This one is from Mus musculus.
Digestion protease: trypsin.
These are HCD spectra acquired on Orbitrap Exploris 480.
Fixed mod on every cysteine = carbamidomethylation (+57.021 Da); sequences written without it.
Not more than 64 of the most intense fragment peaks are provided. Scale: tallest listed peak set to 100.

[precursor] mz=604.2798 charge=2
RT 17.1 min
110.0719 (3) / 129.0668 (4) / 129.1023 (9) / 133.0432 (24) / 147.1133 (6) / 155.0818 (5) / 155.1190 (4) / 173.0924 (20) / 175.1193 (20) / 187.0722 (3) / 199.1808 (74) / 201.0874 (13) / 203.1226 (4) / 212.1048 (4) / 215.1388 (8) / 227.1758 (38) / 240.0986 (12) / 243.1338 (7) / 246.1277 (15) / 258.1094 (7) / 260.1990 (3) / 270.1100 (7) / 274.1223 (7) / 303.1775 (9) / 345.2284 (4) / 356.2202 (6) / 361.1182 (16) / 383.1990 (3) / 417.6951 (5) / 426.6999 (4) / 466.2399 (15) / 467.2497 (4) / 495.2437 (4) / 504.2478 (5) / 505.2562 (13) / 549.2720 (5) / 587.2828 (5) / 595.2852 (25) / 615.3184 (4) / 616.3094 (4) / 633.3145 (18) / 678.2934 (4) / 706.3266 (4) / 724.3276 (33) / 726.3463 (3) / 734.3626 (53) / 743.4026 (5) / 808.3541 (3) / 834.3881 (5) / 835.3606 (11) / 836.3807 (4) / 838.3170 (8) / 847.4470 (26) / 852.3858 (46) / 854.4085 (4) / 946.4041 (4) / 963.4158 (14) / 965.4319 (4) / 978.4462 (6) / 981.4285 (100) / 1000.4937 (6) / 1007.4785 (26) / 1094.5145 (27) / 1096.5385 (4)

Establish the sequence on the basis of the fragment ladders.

Neutral precursor mass: 1206.545 Da, from m/z 604.2798 at charge 2+.

The y ions, taken from the C-terminus, build up from water plus a proton (19.018):
y1 175.1193: +156.1015 = R
y3 345.2284: +170.1091 = a gap consistent with A + V, or G + L/I
y4 505.2562: +160.0278 = C(+57.02)
y5 633.3145: +128.0583 = Q
y6 734.3626: +101.0481 = T
y7 847.4470: +113.0844 = L/I
y8 1007.4785: +160.0315 = C(+57.02)
Delta (MH+ - last y): 200.07 = a gap consistent with A + E

Reading the b ions from the N-terminus, with a proton (1.007) as the start:
b2 201.0874: +200.0801 = a gap consistent with A + E
b3 361.1182: +160.0308 = C(+57.02)

Together the steps give <200.0801>CLTQC<170.1091>R, with each open stretch written as its mass. I and L are not distinguished.

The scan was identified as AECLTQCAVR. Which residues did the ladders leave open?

Gap 200.0801 -> AE (200.080)
Gap 170.1091 -> AV (170.106)
Its calculated mass is 1206.549 Da, and the precursor gives 1206.545.

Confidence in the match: 99%
Peak labels:
mz,ion
133.0432,C(cam) immonium
173.0924,a2
175.1193,y1
201.0874,b2
345.2284,y3
361.1182,b3
504.2478,y8 2+
505.2562,y4
633.3145,y5
734.3626,y6
847.4470,y7
1007.4785,y8